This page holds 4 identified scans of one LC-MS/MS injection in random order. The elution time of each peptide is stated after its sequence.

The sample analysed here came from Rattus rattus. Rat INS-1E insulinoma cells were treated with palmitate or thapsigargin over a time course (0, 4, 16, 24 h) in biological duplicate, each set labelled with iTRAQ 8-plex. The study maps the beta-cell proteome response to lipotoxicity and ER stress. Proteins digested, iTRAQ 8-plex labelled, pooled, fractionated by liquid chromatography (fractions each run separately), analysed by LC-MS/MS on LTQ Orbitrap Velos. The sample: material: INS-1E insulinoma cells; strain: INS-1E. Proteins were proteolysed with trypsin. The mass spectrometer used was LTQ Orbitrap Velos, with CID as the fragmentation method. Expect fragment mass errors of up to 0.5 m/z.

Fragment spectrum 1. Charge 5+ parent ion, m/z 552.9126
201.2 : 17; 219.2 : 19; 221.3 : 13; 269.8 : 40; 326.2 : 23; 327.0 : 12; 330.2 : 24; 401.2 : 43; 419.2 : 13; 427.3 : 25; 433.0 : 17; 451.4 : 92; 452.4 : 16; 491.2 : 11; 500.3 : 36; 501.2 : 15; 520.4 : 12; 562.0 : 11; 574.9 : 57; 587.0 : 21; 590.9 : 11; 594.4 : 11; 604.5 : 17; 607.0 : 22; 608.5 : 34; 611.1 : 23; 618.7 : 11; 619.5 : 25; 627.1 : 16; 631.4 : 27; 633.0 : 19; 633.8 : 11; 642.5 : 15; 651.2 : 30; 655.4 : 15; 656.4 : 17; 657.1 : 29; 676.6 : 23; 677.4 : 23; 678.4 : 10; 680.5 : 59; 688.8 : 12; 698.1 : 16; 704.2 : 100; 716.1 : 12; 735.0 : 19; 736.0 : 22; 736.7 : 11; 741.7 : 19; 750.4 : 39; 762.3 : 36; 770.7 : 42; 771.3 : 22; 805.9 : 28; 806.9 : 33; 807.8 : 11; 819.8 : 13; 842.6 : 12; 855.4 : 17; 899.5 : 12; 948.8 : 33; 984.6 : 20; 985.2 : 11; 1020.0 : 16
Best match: [+42.0106]-TDAAVSFAK[+304.2054]DFLAGGVAAAISK[+304.2054] 99%
Peak identities: y2²⁺ 269.8, b3 330.2, b4 401.2, y6²⁺ 433.0, y1 451.4, y1 13C 452.4, b5 500.3, b5 13C 501.2, y2-H2O 520.4, y10²⁺ 574.9, b9²⁺ 619.5, y11²⁺ 631.4, b11²⁺ 750.4, y13²⁺ 762.3, b12²⁺ 806.9, b13²⁺ 842.6, b15²⁺ 899.5, b16²⁺ 948.8, b17²⁺ 984.6
Eluted at 72.5 min

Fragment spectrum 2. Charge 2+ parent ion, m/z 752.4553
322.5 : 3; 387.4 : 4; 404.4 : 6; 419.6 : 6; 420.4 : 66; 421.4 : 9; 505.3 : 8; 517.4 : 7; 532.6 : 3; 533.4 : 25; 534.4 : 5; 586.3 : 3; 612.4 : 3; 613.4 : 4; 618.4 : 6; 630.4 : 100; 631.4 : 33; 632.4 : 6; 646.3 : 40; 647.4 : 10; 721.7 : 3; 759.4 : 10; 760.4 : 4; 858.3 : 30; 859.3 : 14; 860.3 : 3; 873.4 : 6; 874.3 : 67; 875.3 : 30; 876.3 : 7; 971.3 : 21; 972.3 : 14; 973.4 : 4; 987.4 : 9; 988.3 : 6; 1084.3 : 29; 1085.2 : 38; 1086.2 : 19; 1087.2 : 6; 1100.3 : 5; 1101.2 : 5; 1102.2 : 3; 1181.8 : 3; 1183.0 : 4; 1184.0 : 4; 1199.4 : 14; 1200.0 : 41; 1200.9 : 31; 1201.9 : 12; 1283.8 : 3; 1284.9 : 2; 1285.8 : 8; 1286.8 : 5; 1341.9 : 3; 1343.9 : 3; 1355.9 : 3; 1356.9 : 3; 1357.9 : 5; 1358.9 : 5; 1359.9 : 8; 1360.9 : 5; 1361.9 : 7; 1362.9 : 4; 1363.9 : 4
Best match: [+304.2054]-DLLIDILTQR 99%
Peak identities: b1 420.4, b1 13C 421.4, a2 505.3, y4 517.4, b2 533.4, b2 13C 534.4, y5-H2O 612.4, y5-NH3 613.4, a3 618.4, y5 630.4, y5 13C 631.4, b3 646.3, b3 13C 647.4, b4 759.4, b4 13C 760.4, y7 858.3, y7 13C 859.3, b5 874.3, b5 13C 875.3, y8 971.3, y8 13C 972.3, b6 987.4, b6 13C 988.3, y9 1084.3
Eluted at 63.8 min

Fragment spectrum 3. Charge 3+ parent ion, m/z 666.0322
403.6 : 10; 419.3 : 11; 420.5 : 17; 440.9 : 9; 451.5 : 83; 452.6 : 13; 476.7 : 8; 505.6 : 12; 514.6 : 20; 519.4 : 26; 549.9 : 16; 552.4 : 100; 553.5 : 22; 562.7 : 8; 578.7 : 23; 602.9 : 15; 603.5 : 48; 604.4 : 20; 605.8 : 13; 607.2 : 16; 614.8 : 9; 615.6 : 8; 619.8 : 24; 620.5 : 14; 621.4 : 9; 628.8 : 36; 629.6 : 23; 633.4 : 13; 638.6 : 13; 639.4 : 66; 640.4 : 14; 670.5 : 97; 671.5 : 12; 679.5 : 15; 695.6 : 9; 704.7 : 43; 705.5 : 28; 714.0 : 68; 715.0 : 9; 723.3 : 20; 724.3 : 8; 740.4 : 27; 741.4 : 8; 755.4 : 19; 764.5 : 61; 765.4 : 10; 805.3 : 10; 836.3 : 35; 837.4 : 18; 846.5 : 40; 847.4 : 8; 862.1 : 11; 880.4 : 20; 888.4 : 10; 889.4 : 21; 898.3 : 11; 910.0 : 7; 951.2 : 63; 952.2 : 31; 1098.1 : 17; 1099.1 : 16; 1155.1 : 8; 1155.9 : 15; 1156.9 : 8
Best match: [+304.2054]-DVFGLDFGTTSTK[+304.2054] 99%
Peak identities: y1 451.5, y1 13C 452.6, b6²⁺ 476.7, b2 519.4, b7²⁺ 549.9, y2 552.4, y2 13C 553.5, b9²⁺ 628.8, y3 639.4, y3 13C 640.4, b10-H2O²⁺ 670.5, b10²⁺ 679.5, b11-H2O²⁺ 714.0, y4 740.4, y4 13C 741.4, b12-H2O²⁺ 764.5, b5 836.3, b5 13C 837.4, y6 898.3
Eluted at 54.1 min

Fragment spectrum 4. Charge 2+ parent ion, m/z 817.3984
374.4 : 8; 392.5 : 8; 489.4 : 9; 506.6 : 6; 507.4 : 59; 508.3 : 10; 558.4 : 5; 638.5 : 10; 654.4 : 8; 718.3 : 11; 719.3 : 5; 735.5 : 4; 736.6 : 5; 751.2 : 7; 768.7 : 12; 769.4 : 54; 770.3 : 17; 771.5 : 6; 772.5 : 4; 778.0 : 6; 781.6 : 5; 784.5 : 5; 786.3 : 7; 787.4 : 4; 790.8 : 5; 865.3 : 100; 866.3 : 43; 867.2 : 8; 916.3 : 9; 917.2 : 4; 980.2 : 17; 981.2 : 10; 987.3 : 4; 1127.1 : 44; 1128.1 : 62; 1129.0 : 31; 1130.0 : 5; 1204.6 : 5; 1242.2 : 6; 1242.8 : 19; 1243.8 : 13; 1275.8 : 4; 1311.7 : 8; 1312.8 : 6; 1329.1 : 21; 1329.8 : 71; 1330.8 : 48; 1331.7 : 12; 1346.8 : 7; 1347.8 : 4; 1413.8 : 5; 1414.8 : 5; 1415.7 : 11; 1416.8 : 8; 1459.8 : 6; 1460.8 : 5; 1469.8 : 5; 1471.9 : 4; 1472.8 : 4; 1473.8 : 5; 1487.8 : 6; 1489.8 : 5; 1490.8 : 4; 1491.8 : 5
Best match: [+304.2054]-SDFDFC[+57.0215]QAAIR 99%
Peak identities: b1 392.5, b2-H2O 489.4, b2 507.4, b2 13C 508.3, y5 558.4, b3 654.4, y6 718.3, y6 13C 719.3, b4-H2O 751.2, b4 769.4, b4 13C 770.3, y7 865.3, y7 13C 866.3, b5 916.3, b5 13C 917.2, y8 980.2, y8 13C 981.2, y9 1127.1, b7 1204.6, y10 1242.8, y10 13C 1243.8, b10 1459.8, b10 13C 1460.8
Eluted at 47.2 min